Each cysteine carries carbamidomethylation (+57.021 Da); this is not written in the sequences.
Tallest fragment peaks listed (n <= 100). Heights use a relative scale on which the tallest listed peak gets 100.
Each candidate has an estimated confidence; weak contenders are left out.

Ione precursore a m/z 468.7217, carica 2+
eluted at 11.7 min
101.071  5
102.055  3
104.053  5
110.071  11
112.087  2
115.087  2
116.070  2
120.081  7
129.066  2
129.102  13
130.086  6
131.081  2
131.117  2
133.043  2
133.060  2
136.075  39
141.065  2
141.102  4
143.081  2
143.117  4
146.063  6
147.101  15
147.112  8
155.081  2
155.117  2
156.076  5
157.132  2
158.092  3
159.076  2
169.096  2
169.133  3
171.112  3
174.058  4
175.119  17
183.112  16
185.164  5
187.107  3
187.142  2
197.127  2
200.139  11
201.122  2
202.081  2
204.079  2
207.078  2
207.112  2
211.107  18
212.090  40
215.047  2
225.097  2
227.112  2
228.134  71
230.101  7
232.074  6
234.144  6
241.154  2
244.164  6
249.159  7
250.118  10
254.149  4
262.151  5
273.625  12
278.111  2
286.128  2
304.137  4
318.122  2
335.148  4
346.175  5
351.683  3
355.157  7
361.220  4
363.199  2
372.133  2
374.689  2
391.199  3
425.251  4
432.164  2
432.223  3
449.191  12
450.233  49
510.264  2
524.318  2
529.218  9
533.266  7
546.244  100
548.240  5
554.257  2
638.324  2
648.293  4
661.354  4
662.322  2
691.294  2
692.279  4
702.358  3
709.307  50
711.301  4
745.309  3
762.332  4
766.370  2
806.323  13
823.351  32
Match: INYPNCR, 99%
PTMs: only the fixed ones | Monoisotopic mass: 935.4283 Da | Mass error: +0.5 ppm | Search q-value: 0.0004 | Order not fixed by the main ion series: none
Interpreted peaks: {"immonium R-NH3": 112.087, "immonium C(cam)": 133.043, "immonium Y": 136.075, "y1-NH3+": 158.092, "y1+": 175.119, "a2+": 200.139, "b2-NH3+": 211.107, "b2+": 228.134, "int NY-CO": 250.118, "y4++": 273.625, "int NY": 278.111, "y2-NH3+": 318.122, "y2+": 335.148, "y5++": 355.157, "a3+": 363.199, "int PNC": 372.133, "b3+": 391.199, "y3-NH3+": 432.164, "y3+": 449.191, "y4-NH3+": 529.218, "y4+": 546.244, "y5-NH3+": 692.279, "y5+": 709.307, "y6-NH3+": 806.323, "y6+": 823.351}

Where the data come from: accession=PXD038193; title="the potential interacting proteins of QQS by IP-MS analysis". The sample derives from Arabidopsis thaliana. Sample conditions: material: anthers; time: flower stage 12-15; genotype: QQS overexpression (35S:QQS-GFP); extract: anti-GFP immunoprecipitation. The protease here was trypsin. These are HCD spectra acquired on LTQ.